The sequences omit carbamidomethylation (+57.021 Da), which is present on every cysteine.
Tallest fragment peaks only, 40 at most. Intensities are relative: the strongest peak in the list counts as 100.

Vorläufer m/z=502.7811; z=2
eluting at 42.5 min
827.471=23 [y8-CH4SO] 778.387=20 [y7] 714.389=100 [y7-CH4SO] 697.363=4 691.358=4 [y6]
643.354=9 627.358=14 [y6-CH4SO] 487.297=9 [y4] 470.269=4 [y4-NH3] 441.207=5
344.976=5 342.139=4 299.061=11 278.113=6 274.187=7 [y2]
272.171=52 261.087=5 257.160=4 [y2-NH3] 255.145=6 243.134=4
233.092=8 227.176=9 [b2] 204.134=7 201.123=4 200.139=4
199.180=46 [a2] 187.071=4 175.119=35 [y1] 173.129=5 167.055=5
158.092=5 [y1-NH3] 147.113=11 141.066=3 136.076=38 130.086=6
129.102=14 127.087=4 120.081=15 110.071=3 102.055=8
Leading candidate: ILSGM(ox)NVVR (confidence 99%)
PTMs: oxidation on M5 | Calculated monoisotopic mass: 1003.5485 Da | Intensity explained: 53% | Order taken from the database: G4-M5, N6-V7

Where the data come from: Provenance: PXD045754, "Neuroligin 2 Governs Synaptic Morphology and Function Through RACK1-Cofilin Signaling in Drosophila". The sample is from Drosophila melanogaster. Sample details: extract: affinity pull-down. Protein cleavage by trypsin. Peptides were fragmented with HCD and the spectra were recorded on Q Exactive.